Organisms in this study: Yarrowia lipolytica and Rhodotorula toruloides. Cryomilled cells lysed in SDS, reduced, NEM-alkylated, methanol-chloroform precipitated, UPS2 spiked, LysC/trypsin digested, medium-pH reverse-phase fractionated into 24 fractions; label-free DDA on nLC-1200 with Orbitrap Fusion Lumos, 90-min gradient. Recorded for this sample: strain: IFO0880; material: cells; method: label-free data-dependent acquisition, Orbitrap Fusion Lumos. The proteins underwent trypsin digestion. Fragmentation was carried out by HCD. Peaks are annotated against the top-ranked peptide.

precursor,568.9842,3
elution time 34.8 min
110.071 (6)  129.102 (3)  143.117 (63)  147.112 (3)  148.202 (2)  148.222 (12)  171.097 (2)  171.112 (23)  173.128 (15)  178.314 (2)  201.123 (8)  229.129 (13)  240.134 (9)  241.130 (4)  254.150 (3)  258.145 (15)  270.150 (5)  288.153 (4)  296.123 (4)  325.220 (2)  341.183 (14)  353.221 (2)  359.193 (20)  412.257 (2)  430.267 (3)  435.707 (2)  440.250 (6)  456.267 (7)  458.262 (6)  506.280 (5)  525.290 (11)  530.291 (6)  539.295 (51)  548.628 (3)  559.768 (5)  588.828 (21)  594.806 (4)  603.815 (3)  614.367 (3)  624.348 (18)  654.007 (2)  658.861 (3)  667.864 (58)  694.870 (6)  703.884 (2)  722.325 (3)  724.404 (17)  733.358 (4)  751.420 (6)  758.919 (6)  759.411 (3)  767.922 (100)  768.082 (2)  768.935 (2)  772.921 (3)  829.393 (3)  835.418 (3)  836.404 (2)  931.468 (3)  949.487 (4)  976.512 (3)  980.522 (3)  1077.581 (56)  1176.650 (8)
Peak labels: imm. H at 110.071; y1-18 at 129.102; a2 at 143.117; y1 at 147.112; y3-18^2 at 171.097; b2 at 171.112; internal-SL-28 at 173.128; internal-SL at 201.123; b3-18 at 240.134; b3 at 258.145; internal-SLS at 288.153; y3-18 at 341.183; b4-18 at 353.221; y3 at 359.193; a5 at 430.267; y7^2 at 440.250; b5 at 458.262; y9-18^2 at 530.291; y9^2 at 539.295; y10^2 at 588.828; y5 at 614.367; b12^2 at 624.348; y12-18^2 at 658.861; y12^2 at 667.864; y13^2 at 724.404; y6 at 751.420; y14-18^2 at 758.919; y14-17^2 at 759.411; y14^2 at 767.922; y8 at 980.522; y9 at 1077.581; y10 at 1176.650
Best candidate: AVSLSAVPTQHRVPDK [99%]
Modified residues: none; Precursor mass error: -0.6 ppm; Share of listed intensity explained: 81%; Precursor neutral mass: 1703.931 Da; Residues whose order the peaks leave open: A1-V2, P14-D15